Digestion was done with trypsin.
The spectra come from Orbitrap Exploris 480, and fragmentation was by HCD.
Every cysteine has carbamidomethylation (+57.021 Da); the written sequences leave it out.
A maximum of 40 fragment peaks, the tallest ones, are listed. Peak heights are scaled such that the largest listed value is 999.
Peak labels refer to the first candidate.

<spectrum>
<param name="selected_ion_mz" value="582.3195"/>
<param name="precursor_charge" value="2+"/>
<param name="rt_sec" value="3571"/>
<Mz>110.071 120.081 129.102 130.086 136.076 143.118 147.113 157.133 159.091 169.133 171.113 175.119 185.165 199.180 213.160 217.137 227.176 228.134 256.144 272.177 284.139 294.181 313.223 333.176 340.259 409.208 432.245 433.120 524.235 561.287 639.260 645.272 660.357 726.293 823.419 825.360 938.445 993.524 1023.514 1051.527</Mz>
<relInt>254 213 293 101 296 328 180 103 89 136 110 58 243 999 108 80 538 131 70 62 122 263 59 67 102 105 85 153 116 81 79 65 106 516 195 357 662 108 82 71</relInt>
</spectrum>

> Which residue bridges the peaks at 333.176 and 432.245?
The gap is 99.069, which matches valine (V), residue mass 99.068.

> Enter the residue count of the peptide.
11 residues long.

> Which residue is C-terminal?
Lysine, written K.

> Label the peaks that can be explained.
y1: 147.113
y3: 333.176
y4: 432.245
y5: 561.287
y6: 660.357
y7: 823.419
y9: 993.524
b2: 171.113
b3: 228.134
y1-H2O: 129.102
y1-NH3: 130.086
a2: 143.118
Imm-Y: 136.076

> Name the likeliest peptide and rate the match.
#1 GLGLYVEVGEK, 0.99
Probably co-isolated: IILVSDDDFK (2+, m/z 582.81): b2 227.176, y2 294.181, b3 340.259, y3 409.208, y4 524.235, y5 639.260, y6 726.293, y7 825.360, y8 938.445, y9 1051.527